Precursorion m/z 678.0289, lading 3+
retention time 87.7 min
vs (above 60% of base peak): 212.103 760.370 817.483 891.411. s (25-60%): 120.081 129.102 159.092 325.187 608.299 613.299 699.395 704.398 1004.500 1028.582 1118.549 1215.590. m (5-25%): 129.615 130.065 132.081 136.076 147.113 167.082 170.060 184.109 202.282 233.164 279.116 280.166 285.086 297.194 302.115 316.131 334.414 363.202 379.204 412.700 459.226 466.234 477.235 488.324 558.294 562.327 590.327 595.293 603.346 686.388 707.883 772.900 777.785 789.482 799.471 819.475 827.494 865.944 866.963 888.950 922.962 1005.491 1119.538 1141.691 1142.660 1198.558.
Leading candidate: KVFIDTIPNIMFFSTMK, near certain
Chemical formula: C96H150N20O24S2
Error: +3.7 ppm
Backbone bonds with an ion: 12 of 16
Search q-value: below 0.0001
Source protein: Acetylcholine receptor subunit alpha (Chrna1, P04756)
Protein positions: 334-350
Species: Mus musculus
Measured neutral mass: 2031.065 Da
Stretches of unproven order: K1-I4, T15-M16
Explained peaks: 147.113 -> y1 | 379.204 -> y3 | 466.234 -> y4 | 613.299 -> y5 | 760.370 -> y6 | 891.411 -> y7 | 1004.500 -> y8 | 1118.549 -> y9 | 1215.590 -> y10 | 608.299 -> y10^2 | 488.324 -> b4 | 603.346 -> b5 | 704.398 -> b6 | 817.483 -> b7 | 1028.582 -> b9 | 129.102 -> y1-H2O | 595.293 -> y5-H2O | 1198.558 -> y10-NH3 | 686.388 -> b6-H2O | 799.471 -> b7-H2O | 562.327 -> b10-H2O^2 | 789.482 -> a7 | 184.109 -> internal PN-CO | 212.103 -> internal PN | 279.116 -> internal MF | 325.187 -> internal IPN | 477.235 -> internal FIDT | 120.081 -> imm. F

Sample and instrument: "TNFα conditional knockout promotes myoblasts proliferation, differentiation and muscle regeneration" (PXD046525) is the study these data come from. Organism: Mus musculus. Sample details: material: primary myoblasts; genotype: floxed control (Tnf flox); time: 2 days differentiation; extract: cytoplasmic protein fraction. The protein sample was treated with trypsin for digestion. MS instrument: Orbitrap Exploris 480 | fragmentation: HCD.